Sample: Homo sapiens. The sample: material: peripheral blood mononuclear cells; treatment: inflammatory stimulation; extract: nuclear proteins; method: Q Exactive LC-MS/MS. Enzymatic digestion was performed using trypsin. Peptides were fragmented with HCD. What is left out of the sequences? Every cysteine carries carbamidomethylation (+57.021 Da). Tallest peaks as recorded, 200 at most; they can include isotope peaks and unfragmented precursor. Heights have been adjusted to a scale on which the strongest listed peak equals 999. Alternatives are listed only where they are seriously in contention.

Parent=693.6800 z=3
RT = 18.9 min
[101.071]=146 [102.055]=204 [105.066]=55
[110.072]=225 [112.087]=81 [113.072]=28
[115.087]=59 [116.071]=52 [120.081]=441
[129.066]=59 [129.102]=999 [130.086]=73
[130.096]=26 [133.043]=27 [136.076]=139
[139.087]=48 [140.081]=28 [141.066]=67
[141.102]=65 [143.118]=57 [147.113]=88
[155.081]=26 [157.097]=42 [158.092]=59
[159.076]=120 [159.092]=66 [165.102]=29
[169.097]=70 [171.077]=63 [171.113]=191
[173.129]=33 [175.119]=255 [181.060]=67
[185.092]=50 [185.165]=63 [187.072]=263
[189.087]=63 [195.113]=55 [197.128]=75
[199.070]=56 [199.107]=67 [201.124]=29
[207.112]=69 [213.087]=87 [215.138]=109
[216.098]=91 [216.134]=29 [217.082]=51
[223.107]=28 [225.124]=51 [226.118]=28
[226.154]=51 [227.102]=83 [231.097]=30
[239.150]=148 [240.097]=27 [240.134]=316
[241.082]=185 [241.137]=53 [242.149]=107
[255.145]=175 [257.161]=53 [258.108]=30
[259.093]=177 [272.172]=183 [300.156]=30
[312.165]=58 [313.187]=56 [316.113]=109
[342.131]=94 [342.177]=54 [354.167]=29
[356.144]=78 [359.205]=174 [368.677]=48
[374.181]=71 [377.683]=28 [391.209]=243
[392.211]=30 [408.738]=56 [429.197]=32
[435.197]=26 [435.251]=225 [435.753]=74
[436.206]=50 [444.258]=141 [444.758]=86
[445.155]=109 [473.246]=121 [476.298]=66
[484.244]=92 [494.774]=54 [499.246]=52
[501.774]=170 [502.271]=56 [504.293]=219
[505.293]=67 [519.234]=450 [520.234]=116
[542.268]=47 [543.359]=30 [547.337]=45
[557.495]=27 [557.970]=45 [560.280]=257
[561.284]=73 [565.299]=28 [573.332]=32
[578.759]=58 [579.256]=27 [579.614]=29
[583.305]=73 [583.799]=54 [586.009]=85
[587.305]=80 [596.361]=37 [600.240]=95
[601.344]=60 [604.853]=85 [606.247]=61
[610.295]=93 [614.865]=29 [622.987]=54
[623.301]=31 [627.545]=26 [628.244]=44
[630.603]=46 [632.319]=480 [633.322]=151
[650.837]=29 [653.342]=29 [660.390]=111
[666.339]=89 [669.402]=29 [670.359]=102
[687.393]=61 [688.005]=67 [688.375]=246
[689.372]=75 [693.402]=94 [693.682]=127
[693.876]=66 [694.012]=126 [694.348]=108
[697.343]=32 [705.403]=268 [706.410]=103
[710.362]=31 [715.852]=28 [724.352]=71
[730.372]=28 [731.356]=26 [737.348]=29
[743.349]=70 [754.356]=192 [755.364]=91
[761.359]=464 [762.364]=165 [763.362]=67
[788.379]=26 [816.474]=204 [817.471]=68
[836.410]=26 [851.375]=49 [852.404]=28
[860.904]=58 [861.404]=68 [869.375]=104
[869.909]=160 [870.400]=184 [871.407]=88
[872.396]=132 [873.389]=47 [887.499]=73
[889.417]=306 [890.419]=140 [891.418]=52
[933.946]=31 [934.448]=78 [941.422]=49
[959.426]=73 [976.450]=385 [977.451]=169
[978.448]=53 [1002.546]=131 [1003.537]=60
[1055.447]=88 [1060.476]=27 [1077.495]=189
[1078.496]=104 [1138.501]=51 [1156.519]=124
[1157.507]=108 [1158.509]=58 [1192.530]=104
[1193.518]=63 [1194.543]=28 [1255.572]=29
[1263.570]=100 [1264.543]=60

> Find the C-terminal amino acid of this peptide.
Arginine (R)

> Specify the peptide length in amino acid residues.
Length: 18 residues.

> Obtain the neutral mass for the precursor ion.
2078.018 Da, i.e. (m/z − 1.00728) × 3.

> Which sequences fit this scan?
- FSRLPSKADTSQEICSPR 99%

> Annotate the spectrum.
101.07 is imm(Q); 102.06 is imm(E); 112.09 is imm(R-17); 120.08 is imm(F); 133.04 is imm(C(cam)); 157.10 is int. PS-28; 158.09 is y1-17; 159.08 is int. AD-28; 171.08 is int. TS-18; 175.12 is y1; 185.09 is int. PS; 187.07 is int. AD; 189.09 is int. TS; 199.07 is int. DT-18; 207.11 is a2; 216.10 is int. SQ; 216.13 is int. SK; 217.08 is int. DT; 240.10 is int. QE-18; 255.15 is y2-17; 258.11 is int. QE; 272.17 is y2; 313.19 is int. PSK; 342.18 is y3-17; 359.21 is y3; 374.18 is b3-17; 391.21 is b3; 392.21 is b3 iso1; 408.74 is b7(2+); 435.25 is b8-18(2+); 435.75 is b8-18(2+) iso1; 436.21 is y7-18(2+); 444.26 is b8(2+); 444.76 is b8(2+) iso1; 476.30 is a4; 501.77 is b9(2+); 502.27 is b9(2+) iso1; 504.29 is b4; 505.29 is b4 iso1; 519.23 is y4; 520.23 is y4 iso1; 587.31 is b11-17(2+); 601.34 is b5; 632.32 is y5; 633.32 is y5 iso1; 650.84 is b12-18(2+); 670.36 is b6-18; 688.01 is prec-17(3+); 688.38 is b6; 689.37 is b6 iso1; 693.68 is prec(3+); 694.01 is prec(3+) iso1; 694.35 is prec(3+) iso2; 715.85 is b13-17(2+); 724.35 is b13(2+); 743.35 is y6-18; 761.36 is y6; 762.36 is y6 iso1; 763.36 is y6 iso2; 788.38 is y14(2+); 816.47 is b7; 817.47 is b7 iso1; 836.41 is y15-17(2+); 852.40 is b15-17(2+); 872.40 is y7-17; 887.50 is b8; 889.42 is y7; 890.42 is y7 iso1; 891.42 is y7 iso2; 959.43 is y8-17; 976.45 is y8; 977.45 is y8 iso1; 978.45 is y8 iso2; 1002.55 is b9; 1060.48 is y9-17; 1077.50 is y9; 1078.50 is y9 iso1; 1192.53 is y10; 1263.57 is y11

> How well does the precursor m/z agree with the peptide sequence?
We calculate m/z 693.6811, so the error is -1.6 ppm.

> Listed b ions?
b3, b4, b5, b6, b7, b8, b9 and b13.